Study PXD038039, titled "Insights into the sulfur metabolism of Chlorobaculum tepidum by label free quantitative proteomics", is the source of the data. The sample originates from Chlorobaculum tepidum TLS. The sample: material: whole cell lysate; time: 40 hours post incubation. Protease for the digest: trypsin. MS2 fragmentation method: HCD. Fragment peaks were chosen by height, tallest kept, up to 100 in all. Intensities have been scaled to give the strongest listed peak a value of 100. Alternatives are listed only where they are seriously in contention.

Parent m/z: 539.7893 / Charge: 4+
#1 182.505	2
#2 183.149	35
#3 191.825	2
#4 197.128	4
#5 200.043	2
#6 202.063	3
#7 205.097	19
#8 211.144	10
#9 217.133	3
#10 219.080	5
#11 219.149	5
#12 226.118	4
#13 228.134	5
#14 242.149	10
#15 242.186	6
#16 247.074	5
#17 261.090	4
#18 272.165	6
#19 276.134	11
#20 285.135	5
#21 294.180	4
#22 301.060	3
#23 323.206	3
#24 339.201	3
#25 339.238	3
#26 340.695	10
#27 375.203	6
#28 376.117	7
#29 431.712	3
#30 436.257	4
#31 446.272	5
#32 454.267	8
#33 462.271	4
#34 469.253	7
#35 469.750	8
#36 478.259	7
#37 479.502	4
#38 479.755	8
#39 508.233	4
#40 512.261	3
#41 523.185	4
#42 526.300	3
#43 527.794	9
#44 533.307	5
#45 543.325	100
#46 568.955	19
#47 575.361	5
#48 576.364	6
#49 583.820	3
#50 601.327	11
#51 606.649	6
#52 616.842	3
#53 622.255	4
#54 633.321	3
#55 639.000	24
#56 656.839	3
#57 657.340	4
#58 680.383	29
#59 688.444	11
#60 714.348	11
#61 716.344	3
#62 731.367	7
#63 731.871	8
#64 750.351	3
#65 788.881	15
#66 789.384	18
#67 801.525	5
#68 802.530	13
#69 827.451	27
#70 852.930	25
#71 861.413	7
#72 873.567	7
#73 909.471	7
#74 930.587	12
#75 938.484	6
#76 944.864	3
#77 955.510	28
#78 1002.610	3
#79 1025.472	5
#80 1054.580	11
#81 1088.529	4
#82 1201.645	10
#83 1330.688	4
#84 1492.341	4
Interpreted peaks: y4 = 446.27; y5 = 543.33; y5(2+) = 272.17; y6 = 680.38; y6(2+) = 340.70; y7 = 827.45; y8(2+) = 478.26; y9 = 1054.58; y9(2+) = 527.79; y11 = 1330.69; y12(2+) = 731.37; y13(2+) = 788.88; y14(2+) = 852.93; y14(3+) = 568.96; y15(2+) = 909.47; y15(3+) = 606.65; y16(3+) = 639.00; y16(4+) = 479.50; b3 = 242.15; b4 = 339.20; y5-NH3 = 526.30; y8-NH3(2+) = 469.75; y11-NH3(2+) = 657.34; b12-NH3(2+) = 656.84; IP-CO internal = 183.15; IP internal = 211.14; DM-CO internal = 219.08; VQ internal = 228.13; LK internal = 242.19; DM internal = 247.07; ME internal = 261.09; QF internal = 276.13; FH internal = 285.14; PLK internal = 339.24; FVQ internal = 375.20; DME internal = 376.12; PLKD internal = 454.27; VQFH internal = 512.26; DMEF internal = 523.19; PLKDME internal = 714.35; y16(4+) isotope = 479.76; y12(2+) isotope = 731.87; y13(2+) isotope = 789.38
Match: AGIPLKDMEFVQFHPTGLR - near certain
Modified residues: none; Formula: C99H154N26O26S; Calculated monoisotopic mass: 2155.1248 Da; Matched intensity: 68%; Backbone bonds with an ion: 12 of 18; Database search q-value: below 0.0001; From protein: succinate dehydrogenase (CT2042, Q8KAV9); Protein positions: 221-239; Protein's organism: Chlorobaculum tepidum